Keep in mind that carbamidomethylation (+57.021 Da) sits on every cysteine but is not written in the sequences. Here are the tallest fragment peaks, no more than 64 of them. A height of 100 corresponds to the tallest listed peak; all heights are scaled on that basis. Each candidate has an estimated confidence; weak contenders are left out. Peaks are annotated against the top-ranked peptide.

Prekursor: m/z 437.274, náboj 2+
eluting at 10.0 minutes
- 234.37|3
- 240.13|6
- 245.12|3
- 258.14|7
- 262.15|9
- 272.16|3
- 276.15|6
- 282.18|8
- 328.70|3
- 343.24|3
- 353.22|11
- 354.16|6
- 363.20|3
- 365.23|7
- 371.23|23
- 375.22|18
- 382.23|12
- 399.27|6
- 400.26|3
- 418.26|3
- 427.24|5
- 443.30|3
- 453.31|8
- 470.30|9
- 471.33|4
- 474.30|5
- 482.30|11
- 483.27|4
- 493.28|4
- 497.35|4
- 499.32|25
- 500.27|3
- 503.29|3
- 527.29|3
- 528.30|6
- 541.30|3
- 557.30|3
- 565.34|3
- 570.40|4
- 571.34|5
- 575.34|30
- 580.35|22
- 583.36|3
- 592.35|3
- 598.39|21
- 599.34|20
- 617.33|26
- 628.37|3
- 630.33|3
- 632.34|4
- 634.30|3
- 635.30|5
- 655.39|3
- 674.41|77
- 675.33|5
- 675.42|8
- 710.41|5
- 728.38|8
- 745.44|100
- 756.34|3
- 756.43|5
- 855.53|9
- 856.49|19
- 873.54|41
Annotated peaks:
276.15: y2 +EK
375.22: y3 +V
474.30: y4 +V
575.34: y5 +T
674.41: y6 +V
745.44: y7 +A
499.32: b5
598.39: b6 +V
258.14: y2-H2O
328.70: y6-H2O^2
282.18: b3-NH3
482.30: b5-NH3
710.41: b7-NH3
570.40: a6
873.54: parent
272.16: int. AVT
Matches:
1) KAVTVVEK: almost certain
PTMs: none; Molecular formula: C39H72N10O12; Theoretical neutral mass: 872.5331 Da; Cleavages seen: 6 of 7; Protein: GspD-like type II secretion system secretin protein (Fjoh_0618, A5FMB4); Position in protein: 116-123; Organism: Flavobacterium johnsoniae; Observed mass: 872.533 Da

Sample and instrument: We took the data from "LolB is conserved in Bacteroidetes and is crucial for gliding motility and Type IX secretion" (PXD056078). The sample material stems from Flavobacterium johnsoniae. For digestion, trypsin was used. MS instrument: timsTOF Pro.